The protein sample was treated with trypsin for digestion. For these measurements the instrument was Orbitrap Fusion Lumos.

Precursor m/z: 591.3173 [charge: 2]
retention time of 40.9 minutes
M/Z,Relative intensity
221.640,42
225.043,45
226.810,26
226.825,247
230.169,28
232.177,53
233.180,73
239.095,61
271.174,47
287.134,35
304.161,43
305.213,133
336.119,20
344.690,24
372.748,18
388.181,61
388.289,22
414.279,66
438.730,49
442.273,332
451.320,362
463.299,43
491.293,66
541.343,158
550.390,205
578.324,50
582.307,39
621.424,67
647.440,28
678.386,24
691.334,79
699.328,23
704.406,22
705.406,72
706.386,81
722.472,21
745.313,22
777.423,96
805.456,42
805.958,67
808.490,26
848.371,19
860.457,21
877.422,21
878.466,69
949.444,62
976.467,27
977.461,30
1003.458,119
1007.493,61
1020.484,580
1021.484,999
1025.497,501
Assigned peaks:
- 304.161: y2 +ER
- 691.334: y6
- 491.293: b1 +(tmtpro)-W
- 578.324: b2 +S
- 706.386: b3 +Q
- 777.423: b4 +A
- 878.466: b5 +T
- 287.134: y2-NH3
- 388.181: y3-NH3
- 860.457: b5-H2O
- 463.299: a1
- 678.386: a3
- 582.307: precursor-H2O++
- 305.213: cleaved tag
Matches: {"(tmtpro)-WSQATER": "fairly high"}
Modified residues: a TMTpro tag on the N-terminus
Intensity explained: 15%
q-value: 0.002
Precursor neutral mass: 1180.620 Da
Order not shown by the fragments: E6-R7